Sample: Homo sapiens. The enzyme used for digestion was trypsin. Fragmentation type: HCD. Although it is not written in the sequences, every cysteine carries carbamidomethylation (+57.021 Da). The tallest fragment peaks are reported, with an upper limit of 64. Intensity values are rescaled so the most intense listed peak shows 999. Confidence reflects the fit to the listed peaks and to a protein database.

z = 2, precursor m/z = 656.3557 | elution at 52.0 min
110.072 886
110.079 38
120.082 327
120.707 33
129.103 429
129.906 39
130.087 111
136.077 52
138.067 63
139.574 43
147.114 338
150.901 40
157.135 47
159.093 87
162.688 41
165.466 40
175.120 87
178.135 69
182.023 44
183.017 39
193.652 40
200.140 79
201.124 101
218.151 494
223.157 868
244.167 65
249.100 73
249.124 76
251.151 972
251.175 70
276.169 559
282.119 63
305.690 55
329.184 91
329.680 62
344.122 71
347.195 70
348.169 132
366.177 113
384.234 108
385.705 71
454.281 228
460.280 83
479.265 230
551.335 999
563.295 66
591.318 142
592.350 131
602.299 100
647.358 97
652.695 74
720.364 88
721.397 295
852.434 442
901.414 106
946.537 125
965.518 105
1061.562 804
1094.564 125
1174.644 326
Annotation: 147.114 (y1+ +K); 218.151 (y2+ +A); 347.195 (y3+ +E); 460.280 (y4+ +L); 591.318 (y5+ +M); 720.364 (y6+ +E); 946.537 (y8+ +LI); 1061.562 (y9+ +D); 1174.644 (y10+ +L); 251.151 (b2+ +HL); 366.177 (b3+ +D); 479.265 (b4+ +L); 592.350 (b5+ +I); 721.397 (b6+ +E); 852.434 (b7+ +M); 965.518 (b8+ +L); 1094.564 (b9+ +E); 129.103 (y1-H2O+); 130.087 (y1-NH3+); 200.140 (y2-H2O+); 201.124 (y2-NH3+); 329.184 (y3-H2O+); 348.169 (b3-H2O+); 223.157 (a2+); 647.358 (precursor-H2O++); 110.072 (immonium H)
Interpretation: HLDLIEMLEAK (confidence 99%)
Modifications: none; Formula: C58H98N14O18S; Calculated mass: 1310.6904 Da; Share of listed intensity explained: 66%; From protein: Structural maintenance of chromosomes protein 5 (SMC5, Q8IY18); Organism: Homo sapiens; Precursor neutral mass: 1310.697 Da; Stretches of unproven order: none